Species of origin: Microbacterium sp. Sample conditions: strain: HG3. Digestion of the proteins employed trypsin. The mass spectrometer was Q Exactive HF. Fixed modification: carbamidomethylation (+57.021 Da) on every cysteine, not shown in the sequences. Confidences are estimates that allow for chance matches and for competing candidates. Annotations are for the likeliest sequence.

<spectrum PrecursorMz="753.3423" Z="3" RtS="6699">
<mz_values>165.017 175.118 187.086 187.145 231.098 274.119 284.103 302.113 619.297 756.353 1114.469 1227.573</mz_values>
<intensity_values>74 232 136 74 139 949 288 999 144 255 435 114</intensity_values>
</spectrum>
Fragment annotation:
* 175.12 = y1
* 231.10 = internal TE
* 274.12 = a2
* 284.10 = b2-H2O
* 302.11 = b2
* 619.30 = y6
* 756.35 = y7
* 1114.47 = y11
Proposed peptide: DWLTELDSAIGDADHGANMAR
Match confidence: 0.90
Molecular formula: C94H144N28O35S
Precursor mass error: -0.8 ppm
Share of listed intensity explained: 90%
Bond coverage: 5 of 20
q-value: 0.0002
Measured neutral mass: 2257.005 Da